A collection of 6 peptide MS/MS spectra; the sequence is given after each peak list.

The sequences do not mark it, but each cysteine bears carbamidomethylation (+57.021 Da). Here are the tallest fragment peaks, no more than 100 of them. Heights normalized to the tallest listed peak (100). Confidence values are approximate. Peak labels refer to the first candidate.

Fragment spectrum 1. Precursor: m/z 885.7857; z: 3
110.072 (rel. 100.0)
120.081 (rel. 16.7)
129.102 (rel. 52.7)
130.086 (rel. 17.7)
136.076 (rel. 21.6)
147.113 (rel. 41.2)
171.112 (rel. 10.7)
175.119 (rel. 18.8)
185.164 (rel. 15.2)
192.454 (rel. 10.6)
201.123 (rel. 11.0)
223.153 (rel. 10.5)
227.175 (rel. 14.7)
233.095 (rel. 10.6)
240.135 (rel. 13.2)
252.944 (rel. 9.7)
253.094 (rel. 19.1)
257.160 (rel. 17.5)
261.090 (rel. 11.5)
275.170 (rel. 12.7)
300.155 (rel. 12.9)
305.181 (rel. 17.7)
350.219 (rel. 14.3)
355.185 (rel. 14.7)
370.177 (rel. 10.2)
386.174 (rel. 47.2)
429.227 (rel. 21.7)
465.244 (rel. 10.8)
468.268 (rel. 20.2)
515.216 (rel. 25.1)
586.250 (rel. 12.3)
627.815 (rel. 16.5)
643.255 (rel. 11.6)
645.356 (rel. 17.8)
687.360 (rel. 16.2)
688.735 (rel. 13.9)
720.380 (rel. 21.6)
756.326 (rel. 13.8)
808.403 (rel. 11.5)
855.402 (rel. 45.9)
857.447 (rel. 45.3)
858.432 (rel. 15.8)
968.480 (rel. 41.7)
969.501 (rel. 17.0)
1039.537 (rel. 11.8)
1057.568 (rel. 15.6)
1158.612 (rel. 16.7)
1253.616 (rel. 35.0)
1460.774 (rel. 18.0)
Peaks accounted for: 147.113 y1 +K; 275.170 y2 +Q; 720.380 y7; 857.447 y8 +H; 429.227 y8^2+; 1057.568 y10 +TV; 1158.612 y11 +T; 350.219 b3 +VIH; 465.244 b4 +D; 855.402 b7 +NFE; 968.480 b8 +I; 1253.616 b11 +VEG; 129.102 y1-18; 130.086 y1-17; 257.160 y2-18; 1039.537 y10-18; 185.164 a2; 171.112 GL internal; 201.123 TV internal; 233.095 MT internal; 253.094 HD internal; 300.155 EGL internal; 110.072 immonium H; 120.081 immonium F
Potential peptides:
  VIHDNFEIVEGLMTTVHATTATQK (probable, 90%)

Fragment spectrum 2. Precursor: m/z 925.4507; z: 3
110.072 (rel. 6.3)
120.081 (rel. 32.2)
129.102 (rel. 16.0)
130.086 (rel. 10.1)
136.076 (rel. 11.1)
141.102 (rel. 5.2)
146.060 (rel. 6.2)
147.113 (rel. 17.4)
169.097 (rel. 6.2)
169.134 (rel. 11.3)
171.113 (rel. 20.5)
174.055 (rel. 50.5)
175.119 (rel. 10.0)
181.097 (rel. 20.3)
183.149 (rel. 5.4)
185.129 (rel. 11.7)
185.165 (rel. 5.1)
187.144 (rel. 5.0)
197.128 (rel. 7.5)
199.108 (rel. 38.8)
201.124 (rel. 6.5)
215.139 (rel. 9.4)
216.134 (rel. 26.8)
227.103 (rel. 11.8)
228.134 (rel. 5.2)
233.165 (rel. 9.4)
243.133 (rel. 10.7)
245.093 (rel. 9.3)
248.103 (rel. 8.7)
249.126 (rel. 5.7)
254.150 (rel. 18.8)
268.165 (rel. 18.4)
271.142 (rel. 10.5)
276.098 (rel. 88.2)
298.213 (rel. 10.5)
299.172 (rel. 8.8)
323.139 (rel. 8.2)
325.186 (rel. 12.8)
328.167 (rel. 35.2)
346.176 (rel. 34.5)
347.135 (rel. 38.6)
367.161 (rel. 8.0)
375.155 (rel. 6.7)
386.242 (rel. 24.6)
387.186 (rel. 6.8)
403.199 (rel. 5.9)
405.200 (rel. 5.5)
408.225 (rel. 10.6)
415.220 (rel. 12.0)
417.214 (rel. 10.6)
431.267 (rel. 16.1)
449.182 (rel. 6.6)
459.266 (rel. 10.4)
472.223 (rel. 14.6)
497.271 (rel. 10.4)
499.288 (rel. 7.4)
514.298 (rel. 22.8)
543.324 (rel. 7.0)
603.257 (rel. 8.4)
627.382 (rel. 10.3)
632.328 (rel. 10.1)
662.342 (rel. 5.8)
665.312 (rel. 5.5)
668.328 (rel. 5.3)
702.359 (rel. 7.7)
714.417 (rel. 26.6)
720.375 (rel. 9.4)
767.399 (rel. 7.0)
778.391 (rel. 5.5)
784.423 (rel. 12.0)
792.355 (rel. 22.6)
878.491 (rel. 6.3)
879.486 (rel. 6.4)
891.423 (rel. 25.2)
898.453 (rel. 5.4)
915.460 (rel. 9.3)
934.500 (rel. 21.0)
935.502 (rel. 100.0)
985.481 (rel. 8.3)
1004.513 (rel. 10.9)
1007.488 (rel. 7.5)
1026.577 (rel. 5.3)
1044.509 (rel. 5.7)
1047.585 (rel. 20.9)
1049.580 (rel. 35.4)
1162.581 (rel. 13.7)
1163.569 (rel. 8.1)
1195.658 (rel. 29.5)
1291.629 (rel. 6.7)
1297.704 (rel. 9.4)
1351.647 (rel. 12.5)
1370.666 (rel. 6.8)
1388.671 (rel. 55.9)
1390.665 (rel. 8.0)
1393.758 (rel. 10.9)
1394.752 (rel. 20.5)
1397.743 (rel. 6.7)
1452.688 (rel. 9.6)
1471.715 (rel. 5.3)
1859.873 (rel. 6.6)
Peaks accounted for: 147.113 y1 +K; 405.200 y3 +EE; 632.328 y5 +NL; 792.355 y6 +C; 891.423 y7 +V; 1004.513 y8 +I; 1162.581 y10 +GT; 1291.629 y11 +E; 1388.671 y12 +P; 1859.873 y17; 415.220 b4; 784.423 b8; 915.460 b9 +M; 129.102 y1-18; 130.086 y1-17; 387.186 y3-18; 1370.666 y12-18; 1471.715 y13-64; 268.165 b3-18; 668.328 b7-17; 767.399 b8-17
Potential peptides:
  ATLEVGNVMPVGAM(+15.99)PEGTIVCNLEEK (probable, 85%)

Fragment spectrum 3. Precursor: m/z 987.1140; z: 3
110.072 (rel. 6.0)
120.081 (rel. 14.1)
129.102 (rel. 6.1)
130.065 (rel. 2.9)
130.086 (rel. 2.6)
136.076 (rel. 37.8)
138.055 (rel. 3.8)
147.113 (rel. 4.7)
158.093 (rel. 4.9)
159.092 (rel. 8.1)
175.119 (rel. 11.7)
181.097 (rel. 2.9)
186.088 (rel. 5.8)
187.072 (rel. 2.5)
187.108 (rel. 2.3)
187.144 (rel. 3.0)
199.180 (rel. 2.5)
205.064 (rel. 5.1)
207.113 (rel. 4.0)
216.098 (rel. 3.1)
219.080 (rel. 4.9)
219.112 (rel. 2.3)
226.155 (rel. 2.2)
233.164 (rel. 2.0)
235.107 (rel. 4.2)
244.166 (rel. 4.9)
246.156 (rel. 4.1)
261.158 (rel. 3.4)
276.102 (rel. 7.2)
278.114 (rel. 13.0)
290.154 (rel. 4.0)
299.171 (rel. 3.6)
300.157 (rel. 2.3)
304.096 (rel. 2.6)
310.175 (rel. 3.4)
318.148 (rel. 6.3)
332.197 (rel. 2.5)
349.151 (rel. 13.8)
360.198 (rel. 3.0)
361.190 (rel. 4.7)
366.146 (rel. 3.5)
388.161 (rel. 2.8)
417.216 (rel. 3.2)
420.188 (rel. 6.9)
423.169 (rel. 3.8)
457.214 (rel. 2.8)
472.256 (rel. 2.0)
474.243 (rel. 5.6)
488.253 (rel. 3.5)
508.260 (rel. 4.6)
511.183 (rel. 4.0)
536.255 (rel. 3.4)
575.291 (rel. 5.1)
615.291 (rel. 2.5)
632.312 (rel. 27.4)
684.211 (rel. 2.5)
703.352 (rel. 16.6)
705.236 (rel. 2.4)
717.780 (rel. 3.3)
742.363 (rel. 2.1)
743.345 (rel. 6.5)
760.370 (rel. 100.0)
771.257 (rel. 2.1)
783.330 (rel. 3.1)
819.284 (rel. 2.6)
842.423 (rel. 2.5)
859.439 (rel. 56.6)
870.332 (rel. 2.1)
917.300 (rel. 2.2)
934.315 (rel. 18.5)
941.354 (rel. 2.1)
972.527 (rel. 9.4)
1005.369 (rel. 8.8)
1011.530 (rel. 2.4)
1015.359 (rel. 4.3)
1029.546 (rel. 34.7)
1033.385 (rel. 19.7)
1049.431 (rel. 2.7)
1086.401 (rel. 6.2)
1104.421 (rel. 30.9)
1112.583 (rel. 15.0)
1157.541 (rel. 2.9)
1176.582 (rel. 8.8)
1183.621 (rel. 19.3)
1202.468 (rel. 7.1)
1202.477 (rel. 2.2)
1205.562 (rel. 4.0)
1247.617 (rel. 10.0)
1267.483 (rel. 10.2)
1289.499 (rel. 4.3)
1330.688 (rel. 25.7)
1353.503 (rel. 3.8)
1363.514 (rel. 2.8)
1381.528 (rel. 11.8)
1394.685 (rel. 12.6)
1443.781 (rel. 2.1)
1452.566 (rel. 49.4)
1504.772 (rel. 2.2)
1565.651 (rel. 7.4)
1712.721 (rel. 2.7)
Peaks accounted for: 175.119 y1 +R; 246.156 y2 +A; 360.198 y3 +N; 474.243 y4 +N; 575.291 y5 +T; 632.312 y6 +G; 703.352 y7 +A; 760.370 y8 +G; 859.439 y9 +V; 972.527 y10 +L; 1029.546 y11 +G; 1176.582 y12 +M(+15.99); 1247.617 y13 +A; 1394.685 y14 +F; 388.161 b3 +YSH; 819.284 b7; 934.315 b8 +D; 1033.385 b9 +V; 1104.421 b10 +A; 1267.483 b11 +Y; 1381.528 b12 +N; 1452.566 b13 +A; 1565.651 b14 +I; 783.330 b14^2+; 1712.721 b15 +F; 158.093 y1-17; 457.214 y4-17; 615.291 y6-17; 742.363 y8-18; 743.345 y8-17; 1011.530 y11-18; 1112.583 y12-64; 1183.621 y13-64; 1330.688 y14-64; 1443.781 y15-64; 917.300 b8-17; 1363.514 b12-18; 717.780 b13-18^2+; 186.088 NA internal; 205.064 M(+15.99)G internal; 207.113 AY-28 internal; 216.098 TN internal; 219.080 AM(+15.99) internal; 219.112 FA internal; 233.164 IF-28 internal; 235.107 AY internal; 261.158 IF internal; 276.102 AM(+15.99)G internal; 278.114 YN internal; 299.171 NAI internal; 318.148 M(+15.99)GL internal; 332.197 AIF internal; 349.151 AYN internal; 366.146 FAM(+15.99) internal; 417.216 M(+15.99)GLV internal; 420.188 AYNA internal; 423.169 FAM(+15.99)G internal; 110.072 immonium H; 120.081 immonium F; 136.076 immonium Y
Potential peptides:
  YSHDSDNDVAYNAIFAM(+15.99)GLVGAGTNNAR (confident, 99%)

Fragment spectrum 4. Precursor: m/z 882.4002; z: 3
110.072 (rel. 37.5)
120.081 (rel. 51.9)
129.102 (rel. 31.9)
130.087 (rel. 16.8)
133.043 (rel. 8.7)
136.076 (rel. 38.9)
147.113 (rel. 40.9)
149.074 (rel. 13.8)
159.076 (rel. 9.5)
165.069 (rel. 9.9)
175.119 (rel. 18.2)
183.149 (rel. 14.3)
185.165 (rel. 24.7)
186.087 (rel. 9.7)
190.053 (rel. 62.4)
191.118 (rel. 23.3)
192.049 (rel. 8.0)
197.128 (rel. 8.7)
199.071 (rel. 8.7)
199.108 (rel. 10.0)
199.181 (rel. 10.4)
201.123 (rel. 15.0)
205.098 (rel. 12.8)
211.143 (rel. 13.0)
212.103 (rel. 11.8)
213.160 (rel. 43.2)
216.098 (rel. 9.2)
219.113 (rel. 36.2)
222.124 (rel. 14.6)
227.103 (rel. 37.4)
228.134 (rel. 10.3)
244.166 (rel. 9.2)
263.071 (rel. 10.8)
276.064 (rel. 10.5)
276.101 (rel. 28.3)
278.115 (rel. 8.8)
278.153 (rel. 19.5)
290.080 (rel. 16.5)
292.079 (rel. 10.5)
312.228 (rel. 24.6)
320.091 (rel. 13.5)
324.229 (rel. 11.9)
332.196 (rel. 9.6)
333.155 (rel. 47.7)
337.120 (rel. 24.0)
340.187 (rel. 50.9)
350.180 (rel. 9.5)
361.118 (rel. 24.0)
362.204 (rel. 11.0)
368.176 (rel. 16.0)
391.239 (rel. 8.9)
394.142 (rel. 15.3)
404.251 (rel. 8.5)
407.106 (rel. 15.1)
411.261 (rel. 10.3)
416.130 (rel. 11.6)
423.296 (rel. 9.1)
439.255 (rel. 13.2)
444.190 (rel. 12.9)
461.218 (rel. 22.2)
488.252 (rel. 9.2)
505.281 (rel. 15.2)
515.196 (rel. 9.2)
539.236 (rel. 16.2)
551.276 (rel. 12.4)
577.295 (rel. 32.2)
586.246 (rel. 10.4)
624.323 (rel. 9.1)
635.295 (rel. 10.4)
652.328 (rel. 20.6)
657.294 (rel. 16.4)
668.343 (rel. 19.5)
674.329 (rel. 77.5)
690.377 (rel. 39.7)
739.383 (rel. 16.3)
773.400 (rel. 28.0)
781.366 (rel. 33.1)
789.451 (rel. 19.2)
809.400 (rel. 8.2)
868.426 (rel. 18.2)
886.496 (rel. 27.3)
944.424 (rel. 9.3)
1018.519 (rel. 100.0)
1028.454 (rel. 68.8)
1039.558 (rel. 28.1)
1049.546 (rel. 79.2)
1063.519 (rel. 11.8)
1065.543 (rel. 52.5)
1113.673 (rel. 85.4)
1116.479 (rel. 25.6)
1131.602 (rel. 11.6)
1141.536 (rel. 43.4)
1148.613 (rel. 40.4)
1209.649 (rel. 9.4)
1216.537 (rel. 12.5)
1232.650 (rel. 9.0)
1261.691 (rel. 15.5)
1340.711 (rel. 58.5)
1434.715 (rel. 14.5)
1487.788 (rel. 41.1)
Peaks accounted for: 147.113 y1 +K; 278.153 y2 +M; 391.239 y3 +L; 505.281 y4 +N; 668.343 y5 +Y; 739.383 y6 +A; 868.426 y7 +E; 1028.454 y8 +C; 1141.536 y9 +I; 368.176 b3 +MVH; 539.236 b5 +NG; 652.328 b6 +I; 781.366 b7 +E; 944.424 b8 +Y; 1116.479 b10 +GD; 129.102 y1-18; 130.087 y1-17; 488.252 y4-17; 635.295 b6-17; 320.091 GDM(+15.99) internal; 361.118 CEA internal; 110.072 immonium H; 133.043 immonium C(cam); 136.076 immonium Y
Potential peptides:
  MVHNGIEYGDM(+15.99)QLICEAYNLMK (confident, 99%)

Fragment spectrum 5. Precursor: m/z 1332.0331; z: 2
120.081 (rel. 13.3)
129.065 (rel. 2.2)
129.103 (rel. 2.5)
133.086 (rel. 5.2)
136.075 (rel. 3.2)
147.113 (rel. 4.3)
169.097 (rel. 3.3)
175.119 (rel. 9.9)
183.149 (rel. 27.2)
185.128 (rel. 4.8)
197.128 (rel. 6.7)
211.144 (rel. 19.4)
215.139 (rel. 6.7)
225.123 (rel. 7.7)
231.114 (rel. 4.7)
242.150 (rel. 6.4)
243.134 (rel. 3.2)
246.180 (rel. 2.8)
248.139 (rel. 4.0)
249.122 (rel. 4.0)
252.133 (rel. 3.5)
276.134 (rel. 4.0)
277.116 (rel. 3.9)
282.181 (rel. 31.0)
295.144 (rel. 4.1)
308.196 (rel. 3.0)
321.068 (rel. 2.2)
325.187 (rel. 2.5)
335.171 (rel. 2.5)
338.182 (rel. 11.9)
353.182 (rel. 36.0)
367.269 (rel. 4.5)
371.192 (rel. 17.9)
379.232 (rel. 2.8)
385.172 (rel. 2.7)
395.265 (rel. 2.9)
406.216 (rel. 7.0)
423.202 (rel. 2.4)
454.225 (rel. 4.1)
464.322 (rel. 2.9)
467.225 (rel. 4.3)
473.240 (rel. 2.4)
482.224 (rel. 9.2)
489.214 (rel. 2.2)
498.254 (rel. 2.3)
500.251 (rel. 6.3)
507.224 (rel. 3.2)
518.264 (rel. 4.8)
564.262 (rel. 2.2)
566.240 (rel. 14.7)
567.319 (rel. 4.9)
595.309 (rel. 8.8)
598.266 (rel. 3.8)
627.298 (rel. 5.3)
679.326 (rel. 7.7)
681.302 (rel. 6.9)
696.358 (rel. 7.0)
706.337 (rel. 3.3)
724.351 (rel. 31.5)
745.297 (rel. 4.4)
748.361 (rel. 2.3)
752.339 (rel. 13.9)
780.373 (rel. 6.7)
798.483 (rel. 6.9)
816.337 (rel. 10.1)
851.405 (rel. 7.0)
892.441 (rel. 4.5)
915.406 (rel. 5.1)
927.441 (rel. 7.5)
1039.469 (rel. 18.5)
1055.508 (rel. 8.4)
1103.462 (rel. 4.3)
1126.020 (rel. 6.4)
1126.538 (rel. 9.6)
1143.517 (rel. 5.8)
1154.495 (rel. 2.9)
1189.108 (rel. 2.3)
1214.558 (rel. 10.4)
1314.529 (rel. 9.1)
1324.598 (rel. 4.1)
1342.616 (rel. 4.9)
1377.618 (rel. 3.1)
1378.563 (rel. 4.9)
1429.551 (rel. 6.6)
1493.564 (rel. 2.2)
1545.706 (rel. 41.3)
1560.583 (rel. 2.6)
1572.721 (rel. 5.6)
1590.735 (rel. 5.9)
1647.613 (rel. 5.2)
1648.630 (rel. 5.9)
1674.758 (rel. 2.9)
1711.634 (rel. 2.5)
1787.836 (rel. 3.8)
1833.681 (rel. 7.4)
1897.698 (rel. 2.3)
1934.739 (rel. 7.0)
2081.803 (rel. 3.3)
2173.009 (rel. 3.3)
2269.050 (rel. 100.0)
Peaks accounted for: 175.119 y1 +R; 338.182 y2 +Y; 467.225 y3 +E; 598.266 y4 +M; 745.297 y5 +M(+15.99); 816.337 y6 +A; 915.406 y7 +V; 1103.462 y9 +GM; 1493.564 y12 +DCD; 1711.634 y14 +SM; 1897.698 y16 +GE; 243.134 b2 +EL; 371.192 b3 +Q; 518.264 b4 +F; 1039.469 b9; 1560.583 b13; 681.302 y5-64; 752.339 y6-64; 851.405 y7-64; 1154.495 y10-64; 1314.529 y11-64; 1429.551 y12-64; 1833.681 y16-64; 1934.739 y17-64; 2081.803 y18-64; 225.123 b2-18; 353.182 b3-18; 500.251 b4-18; 748.361 b6-18; 215.139 a2; 423.202 QFF internal; 120.081 immonium F; 136.075 immonium Y
Potential peptides:
  ELQFFTGESMDCDGMVAM(+15.99)MEYR (probable, 95%)

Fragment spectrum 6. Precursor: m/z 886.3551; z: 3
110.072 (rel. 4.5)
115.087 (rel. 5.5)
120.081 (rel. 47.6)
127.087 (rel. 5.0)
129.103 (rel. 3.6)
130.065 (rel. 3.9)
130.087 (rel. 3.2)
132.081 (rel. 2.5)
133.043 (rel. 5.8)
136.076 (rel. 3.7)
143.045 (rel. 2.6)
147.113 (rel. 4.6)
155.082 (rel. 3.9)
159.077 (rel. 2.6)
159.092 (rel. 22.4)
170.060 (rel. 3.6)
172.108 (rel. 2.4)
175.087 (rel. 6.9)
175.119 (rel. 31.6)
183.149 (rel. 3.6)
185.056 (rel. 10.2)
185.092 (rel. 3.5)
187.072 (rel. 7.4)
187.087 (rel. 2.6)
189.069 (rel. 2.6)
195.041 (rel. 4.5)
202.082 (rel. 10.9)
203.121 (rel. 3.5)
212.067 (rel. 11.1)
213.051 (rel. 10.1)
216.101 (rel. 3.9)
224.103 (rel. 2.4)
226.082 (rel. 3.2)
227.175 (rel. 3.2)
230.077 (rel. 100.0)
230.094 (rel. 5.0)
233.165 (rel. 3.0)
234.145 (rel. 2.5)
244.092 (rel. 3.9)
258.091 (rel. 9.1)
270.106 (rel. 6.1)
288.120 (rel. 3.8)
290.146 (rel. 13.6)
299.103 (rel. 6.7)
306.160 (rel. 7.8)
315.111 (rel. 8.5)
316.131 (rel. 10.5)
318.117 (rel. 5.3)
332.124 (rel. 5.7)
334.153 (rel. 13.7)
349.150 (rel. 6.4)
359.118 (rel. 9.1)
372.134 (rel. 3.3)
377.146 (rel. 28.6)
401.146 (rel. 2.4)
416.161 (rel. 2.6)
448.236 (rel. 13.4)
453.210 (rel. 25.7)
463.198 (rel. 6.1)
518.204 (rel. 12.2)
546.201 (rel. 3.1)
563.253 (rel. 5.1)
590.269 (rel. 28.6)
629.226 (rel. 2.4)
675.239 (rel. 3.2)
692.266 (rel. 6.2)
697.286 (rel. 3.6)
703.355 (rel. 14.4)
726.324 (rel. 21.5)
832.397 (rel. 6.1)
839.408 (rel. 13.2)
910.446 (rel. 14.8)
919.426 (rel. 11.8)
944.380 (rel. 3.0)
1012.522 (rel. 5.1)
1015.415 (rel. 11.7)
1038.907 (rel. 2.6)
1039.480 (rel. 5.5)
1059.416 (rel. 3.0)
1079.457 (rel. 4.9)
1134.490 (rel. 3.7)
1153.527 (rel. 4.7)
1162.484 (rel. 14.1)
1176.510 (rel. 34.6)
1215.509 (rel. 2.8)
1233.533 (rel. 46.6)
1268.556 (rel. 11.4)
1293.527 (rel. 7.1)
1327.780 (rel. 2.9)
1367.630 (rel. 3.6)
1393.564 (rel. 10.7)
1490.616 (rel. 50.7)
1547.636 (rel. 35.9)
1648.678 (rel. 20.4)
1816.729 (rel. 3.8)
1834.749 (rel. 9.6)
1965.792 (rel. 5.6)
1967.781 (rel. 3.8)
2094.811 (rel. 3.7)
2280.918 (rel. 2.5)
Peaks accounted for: 175.119 y1 +R; 290.146 y2 +D; 453.210 y3 +Y; 590.269 y4 +H; 703.355 y5 +L; 832.397 y6 +E; 919.426 y7 +S; 1079.457 y8 +C; 1176.510 y9 +P; 1233.533 y10 +G; 1393.564 y11 +C; 697.286 y11^2+; 1490.616 y12 +P; 1547.636 y13 +G; 1648.678 y14 +T; 1834.749 y16 +GE; 1965.792 y17 +M; 2280.918 y19 +WE; 230.077 b2 +DN; 377.146 b3 +F; 692.266 b5 +WE; 1816.729 y16-18; 1038.907 y18-18^2+; 212.067 b2-18; 213.051 b2-17; 546.201 b4-17; 675.239 b5-17; 202.082 a2; 349.150 a3; 127.087 GP-28 internal; 155.082 GP internal; 159.077 TG internal; 187.072 GE internal; 189.069 MG internal; 230.094 PC-28 internal; 258.091 PC internal; 270.106 GET-18 internal; 288.120 GET internal; 306.160 FW-28 internal; 315.111 GPC internal; 316.131 WE internal; 334.153 FW internal; 372.134 GPCG internal; 416.161 TGPC internal; 463.198 FWE internal; 110.072 immonium H; 120.081 immonium F; 133.043 immonium C(cam); 136.076 immonium Y; 159.092 immonium W
Potential peptides:
  DNFWEMGETGPCGPCSELHYDR (confident, 99%)

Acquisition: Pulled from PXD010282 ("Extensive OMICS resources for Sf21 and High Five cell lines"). Species listed for the study: Spodoptera frugiperda and Trichoplusia ni. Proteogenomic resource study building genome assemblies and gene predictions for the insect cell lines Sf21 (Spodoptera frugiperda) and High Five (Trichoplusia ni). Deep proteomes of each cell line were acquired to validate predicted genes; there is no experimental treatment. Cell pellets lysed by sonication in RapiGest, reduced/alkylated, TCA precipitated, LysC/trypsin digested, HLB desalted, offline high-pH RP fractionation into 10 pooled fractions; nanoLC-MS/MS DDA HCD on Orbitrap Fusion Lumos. The proteins were cleaved with trypsin. Peaks come from MaxQuant's processed lists, in which most multiply charged fragments are given as 1+.